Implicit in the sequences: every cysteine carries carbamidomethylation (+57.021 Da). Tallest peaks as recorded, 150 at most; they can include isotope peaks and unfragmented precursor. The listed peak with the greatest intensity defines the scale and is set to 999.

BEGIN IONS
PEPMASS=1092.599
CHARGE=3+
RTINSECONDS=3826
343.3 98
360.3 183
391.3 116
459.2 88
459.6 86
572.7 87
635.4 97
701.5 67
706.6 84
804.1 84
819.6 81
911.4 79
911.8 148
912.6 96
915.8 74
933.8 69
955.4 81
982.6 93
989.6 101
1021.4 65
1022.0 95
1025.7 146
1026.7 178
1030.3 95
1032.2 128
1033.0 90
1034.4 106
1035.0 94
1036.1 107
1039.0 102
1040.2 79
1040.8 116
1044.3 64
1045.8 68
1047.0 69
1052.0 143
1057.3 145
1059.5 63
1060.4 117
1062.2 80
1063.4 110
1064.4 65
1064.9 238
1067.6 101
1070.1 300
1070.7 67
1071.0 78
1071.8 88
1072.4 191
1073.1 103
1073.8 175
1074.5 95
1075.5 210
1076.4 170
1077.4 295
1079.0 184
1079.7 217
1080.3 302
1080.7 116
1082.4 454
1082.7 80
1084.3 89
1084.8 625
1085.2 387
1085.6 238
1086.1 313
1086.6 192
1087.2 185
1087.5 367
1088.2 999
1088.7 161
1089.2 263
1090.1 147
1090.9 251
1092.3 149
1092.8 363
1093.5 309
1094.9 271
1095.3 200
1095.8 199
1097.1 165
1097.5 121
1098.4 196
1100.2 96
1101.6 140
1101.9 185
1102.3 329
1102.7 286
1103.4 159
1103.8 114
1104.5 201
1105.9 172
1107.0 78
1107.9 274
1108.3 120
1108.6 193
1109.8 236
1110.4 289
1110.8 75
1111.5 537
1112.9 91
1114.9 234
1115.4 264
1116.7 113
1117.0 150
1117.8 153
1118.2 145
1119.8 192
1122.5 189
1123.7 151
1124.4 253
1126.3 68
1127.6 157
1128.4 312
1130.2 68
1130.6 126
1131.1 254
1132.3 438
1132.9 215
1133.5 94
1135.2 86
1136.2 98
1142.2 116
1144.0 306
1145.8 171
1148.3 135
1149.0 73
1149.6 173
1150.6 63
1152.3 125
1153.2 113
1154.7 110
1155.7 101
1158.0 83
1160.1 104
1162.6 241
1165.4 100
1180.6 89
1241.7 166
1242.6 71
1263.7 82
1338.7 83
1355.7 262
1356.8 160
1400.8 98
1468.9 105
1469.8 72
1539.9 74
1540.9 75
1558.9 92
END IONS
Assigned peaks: y3 +NVK 360.3, y4 +V 459.2, y6 +EI 701.5, y8 +PI 911.8, y9 +N 1025.7, y10 +E 1154.7, y11 +S 1241.7, y12 +N 1355.7, y13 +L 1468.9, y14 +A 1539.9, y19^2 1039.0, y20^2 +P 1087.5, y21^2 +L 1144.0, b9 989.6, b10 +L 1102.3, b21^2 1126.3, y10 13C 1155.7, y11 13C 1242.6, y12 13C 1356.8, y13 13C 1469.8, y14 13C 1540.9
Best hit: FDLSNSPDLLPPLTILALNSENPIEIVNVK
Match confidence: very likely, 90%
Runners-up: none
PTMs: none; Formula: C149H243N35O47; Calculated monoisotopic mass: 3274.7701 Da; Explained intensity: 13%; Backbone bonds with an ion: 13 of 29; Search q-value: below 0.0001; From protein: 3-phosphoshikimate 1-carboxyvinyltransferase (aroA, A9A231); Residues: 298-327; Taxon: Nitrosopumilus maritimus

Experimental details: This sample is of Nitrosopumilus maritimus SCM1 origin. Recorded for this sample: strain: SCM1; material: whole cells; medium: trace metal clean medium with 1 mM ammonia. The enzyme used for digestion was trypsin. Recorded on Orbitrap Fusion. Fragments were measured at unit resolution, so match them within 0.5 m/z.